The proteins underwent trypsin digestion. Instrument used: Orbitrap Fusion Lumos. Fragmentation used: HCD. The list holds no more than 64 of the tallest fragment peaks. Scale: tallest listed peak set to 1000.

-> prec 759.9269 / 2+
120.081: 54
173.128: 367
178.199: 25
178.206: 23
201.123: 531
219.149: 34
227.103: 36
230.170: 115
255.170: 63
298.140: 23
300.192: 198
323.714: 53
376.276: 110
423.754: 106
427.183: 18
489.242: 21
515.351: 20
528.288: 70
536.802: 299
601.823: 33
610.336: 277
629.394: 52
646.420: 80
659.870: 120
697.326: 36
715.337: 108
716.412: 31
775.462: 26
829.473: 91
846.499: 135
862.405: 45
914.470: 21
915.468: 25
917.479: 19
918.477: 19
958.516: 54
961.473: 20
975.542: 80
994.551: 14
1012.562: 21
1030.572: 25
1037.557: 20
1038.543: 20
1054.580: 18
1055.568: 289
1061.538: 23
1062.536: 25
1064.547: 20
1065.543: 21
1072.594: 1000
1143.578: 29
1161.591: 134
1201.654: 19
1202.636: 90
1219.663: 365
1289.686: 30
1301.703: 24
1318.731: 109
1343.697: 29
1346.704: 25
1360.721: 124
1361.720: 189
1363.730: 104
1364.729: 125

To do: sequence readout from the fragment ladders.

At charge 2+, a precursor m/z of 759.9269 gives a neutral mass of 1517.839 Da.

y series from the C-terminal end, starting value H2O + H+ (19.018):
y1 376.276: +357.258 = K(+229.16)
y3 646.420: +270.144 = a gap that may be N + R (this step gives no order)
y4 775.462: +129.042 = E
y5 846.499: +71.037 = A
y6 975.542: +129.043 = E
y7 1072.594: +97.052 = P
y8 1219.663: +147.069 = F
y9 1318.731: +99.068 = V
End of the y ladder to MH+: 200.12 = a gap that may be L/I + S, or T + V (this step gives no order)

b ions: N-terminus first, starting mass one proton (1.007):
b2 201.123: +200.116 = a gap that may be L/I + S, or T + V (this step gives no order)
b3 300.192: +99.069 = V
b(n) 1143.578: +843.386 = a gap that this step does not resolve
(MH+ - H2O) less the final b ion: 357.26 = K(+229.16)

Partial sequence: [gap 200.116]VFPEAE[gap 270.144]K[+229.1629].

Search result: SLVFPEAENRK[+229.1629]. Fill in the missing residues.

200.116 = SL (calculated 200.116)
270.144 = NR (calculated 270.144)
Calculated mass 1517.840 Da; observed 1517.839 Da.

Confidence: high
Annotation: imm F = 120.081 | a2 = 173.128 | b2 = 201.123 | internal-PE = 227.103 | intact tag = 230.170 | internal-PEA = 298.140 | b3 = 300.192 | y1 = 376.276 | y5^2 = 423.754 | internal-PEAE = 427.183 | y2-NH3 = 515.351 | y7-NH3^2 = 528.288 | y7^2 = 536.802 | y8-NH3^2 = 601.823 | y8^2 = 610.336 | y3-NH3 = 629.394 | y3 = 646.420 | y9^2 = 659.870 | internal-PEAENR = 697.326 | y10^2 = 716.412 | y4 = 775.462 | y5-NH3 = 829.473 | y5 = 846.499 | y6-NH3 = 958.516 | y6 = 975.542 | y7-H2O = 1054.580 | y7-NH3 = 1055.568 | y7 = 1072.594 | b10 = 1143.578 | y8-H2O = 1201.654 | y8-NH3 = 1202.636 | y8 = 1219.663 | y9-NH3 = 1301.703 | y9 = 1318.731